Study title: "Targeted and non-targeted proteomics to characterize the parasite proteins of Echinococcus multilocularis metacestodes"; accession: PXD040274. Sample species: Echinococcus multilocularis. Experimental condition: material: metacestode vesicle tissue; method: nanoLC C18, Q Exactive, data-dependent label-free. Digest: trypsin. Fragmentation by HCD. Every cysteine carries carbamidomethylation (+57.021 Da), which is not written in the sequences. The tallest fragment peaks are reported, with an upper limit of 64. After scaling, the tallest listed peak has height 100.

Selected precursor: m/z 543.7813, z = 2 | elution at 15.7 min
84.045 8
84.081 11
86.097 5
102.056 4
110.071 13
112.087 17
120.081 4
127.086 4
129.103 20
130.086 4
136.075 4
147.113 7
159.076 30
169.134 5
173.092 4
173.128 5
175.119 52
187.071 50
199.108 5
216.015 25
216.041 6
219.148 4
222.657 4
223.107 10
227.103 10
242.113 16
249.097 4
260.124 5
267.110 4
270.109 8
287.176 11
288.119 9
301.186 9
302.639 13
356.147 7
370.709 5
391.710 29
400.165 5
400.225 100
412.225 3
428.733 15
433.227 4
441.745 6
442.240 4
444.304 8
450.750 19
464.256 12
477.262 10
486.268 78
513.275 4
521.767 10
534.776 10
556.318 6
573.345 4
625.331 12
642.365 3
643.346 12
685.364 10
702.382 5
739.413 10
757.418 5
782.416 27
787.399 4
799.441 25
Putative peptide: DATPEEIRR (very strong, 99%)
Formula: C44H75N15O17; Calculated mass: 1085.5465 Da; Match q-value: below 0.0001; Protein match: DnaJ subfamily C B (EmuJ_000993600, A0A068YJ62); Residues: 41-49; Organism: Echinococcus multilocularis; Precursor neutral mass: 1085.548 Da; Order not fixed by the main ion series: P4-E5, I7-R8
Peak annotations: 84.045: imm. E-H2O; 86.097: imm. L/I; 102.056: imm. E; 112.087: imm. R-NH3; 159.076: a2; 173.092: internal AT; 175.119: y1; 187.071: b2; 199.108: internal TP; 227.103: internal PE; 260.124: a3; 270.109: b3-H2O; 287.176: y4 2+; 288.119: b3; 356.147: internal PEE; 391.710: y6-NH3 2+; 400.225: y6 2+; 441.745: y7-H2O 2+; 444.304: y3; 450.750: y7 2+; 477.262: y8-H2O 2+; 486.268: y8 2+; 534.776: p-H2O 2+; 556.318: y4-NH3; 573.345: y4; 625.331: internal PEEIR; 685.364: y5-NH3; 782.416: y6-NH3; 799.441: y6